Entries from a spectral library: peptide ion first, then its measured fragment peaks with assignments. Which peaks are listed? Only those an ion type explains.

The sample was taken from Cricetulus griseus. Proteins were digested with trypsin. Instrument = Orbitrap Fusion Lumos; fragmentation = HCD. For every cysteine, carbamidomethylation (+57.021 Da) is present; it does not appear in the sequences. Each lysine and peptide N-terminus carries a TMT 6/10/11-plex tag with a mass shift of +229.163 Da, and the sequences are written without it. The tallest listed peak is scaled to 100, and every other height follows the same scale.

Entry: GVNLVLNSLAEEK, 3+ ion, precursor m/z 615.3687
(173.129,3.0) [internal SL-CO]
(184.072,5.0) [internal NS-H2O]
(201.124,2.8) [internal SL]
(202.082,5.7) [internal NS]
(228.135,6.3) [internal NL]
(230.170,33.1) [tag ion]
(297.156,11.3) [internal LNS-H2O]
(315.167,6.2) [internal LNS]
(376.277,29.0) [y1]
(386.261,7.0) [b2]
(487.309,4.4) [y2-H2O]
(500.304,39.6) [b3]
(505.319,32.0) [y2]
(585.393,19.4) [a4]
(613.388,100.0) [b4]
(634.362,37.4) [y3]
(684.461,10.4) [a5]
(687.388,3.9) [y4-H2O]
(705.399,58.3) [y4]
(712.456,87.4) [b5]
(818.483,8.5) [y5]
(825.540,25.8) [b6]
(905.516,6.6) [y6]
(939.583,9.4) [b7]
(1008.604,15.2) [b8-H2O]
(1019.558,5.3) [y7]
(1026.615,7.1) [b8]
Certainty: 99%

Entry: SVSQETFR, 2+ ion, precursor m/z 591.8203
(120.081,19.2) [imm(F)]
(158.092,9.1) [y1-NH3]
(175.119,46.9) [y1]
(230.170,100.0) [tag ion]
(289.208,8.4) [a1]
(305.161,9.2) [y2-NH3]
(317.202,21.5) [b1]
(322.188,7.8) [y2]
(388.277,7.1) [a2]
(406.208,3.8) [y3-NH3]
(416.271,19.0) [b2]
(423.235,19.4) [y3]
(485.292,5.6) [b3-H2O]
(503.303,19.1) [b3]
(582.814,7.3) [prec-H2O^2]
(603.366,8.8) [a4]
(613.350,6.2) [b4-H2O]
(631.361,25.6) [b4]
(732.408,12.4) [a5]
(760.404,37.1) [b5]
(767.368,13.4) [y6]
(833.457,8.0) [a6]
(843.441,5.8) [b6-H2O]
(861.451,18.6) [b6]
(866.436,9.4) [y7]
Certainty: 99%

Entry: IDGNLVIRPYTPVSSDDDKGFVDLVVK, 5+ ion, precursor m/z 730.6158
(120.081,12.5) [imm(F)]
(230.170,27.0) [tag ion]
(343.255,4.2) [b1]
(376.276,56.2) [y1]
(458.281,8.1) [b2]
(475.344,96.2) [y2]
(555.846,6.0) [b8^2]
(574.413,26.7) [y3]
(629.346,7.2) [b4]
(685.904,4.8) [b10^2]
(687.497,5.2) [y4]
(727.422,16.7) [b11-H2O^2]
(736.427,33.5) [b11^2]
(736.929,33.8) [b11^2 M+1]
(742.430,7.4) [b5]
(802.524,8.4) [y5]
(834.488,13.3) [b13^2]
(841.498,4.9) [b6]
(848.795,6.5) [b19^3]
(849.130,11.8) [b19^3 M+1]
(867.803,10.3) [b20^3]
(868.137,27.6) [b20^3 M+1]
(878.004,6.2) [b14^2]
(916.826,7.4) [b21^3]
(917.160,16.7) [b21^3 M+1]
(979.034,4.2) [b16^2]
(979.534,6.0) [b16^2 M+1]
(988.190,31.4) [b23^3]
(988.525,100.0) [b23^3 M+1]
(1036.547,4.0) [b17^2]
(1037.048,6.1) [b17^2 M+1]
(1094.060,7.1) [b18^2]
(1094.561,11.4) [b18^2 M+1]
Certainty: 99%